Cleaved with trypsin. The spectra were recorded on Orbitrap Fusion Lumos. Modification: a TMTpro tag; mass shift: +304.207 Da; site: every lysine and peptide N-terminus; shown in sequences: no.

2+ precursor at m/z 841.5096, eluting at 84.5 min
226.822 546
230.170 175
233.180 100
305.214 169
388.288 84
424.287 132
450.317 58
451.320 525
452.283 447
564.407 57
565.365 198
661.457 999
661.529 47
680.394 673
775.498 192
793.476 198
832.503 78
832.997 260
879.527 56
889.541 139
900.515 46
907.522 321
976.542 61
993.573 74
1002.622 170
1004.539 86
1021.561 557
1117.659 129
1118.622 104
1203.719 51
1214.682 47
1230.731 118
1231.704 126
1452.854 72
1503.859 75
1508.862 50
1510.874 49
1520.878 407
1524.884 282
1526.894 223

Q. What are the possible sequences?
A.
#1 FLDLNNPLK [99%]

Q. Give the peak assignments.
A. y(3) (661.46), b(3) (680.39), b(6) (1021.56), y(1) (451.32), b(1) (452.28), b(5) (907.52), p-NH3^2 (833.00), b(2) (565.37), b(4) (793.48), y(4) (775.50), y(6) (1002.62), tag ion (305.21), y(5) (889.54), a(1) (424.29), y(7) (1117.66), b(8) (1231.70), y(8) (1230.73), b(7) (1118.62), b(6)-NH3 (1004.54), p-H2O^2 (832.50), a(6) (993.57), y(2) (564.41), a(5) (879.53), b(8)-NH3 (1214.68)

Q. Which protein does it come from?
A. Tetratricopeptide repeat protein (Bd0043, Q6MRN2), residues 200 to 208.

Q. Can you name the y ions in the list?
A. y1, y2, y3, y4, y5, y6, y7 and y8.

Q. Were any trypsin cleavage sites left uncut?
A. Missed cleavages: none.

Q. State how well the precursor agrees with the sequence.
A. Using the theoretical m/z of 841.5103, one obtains an error of -0.8 ppm.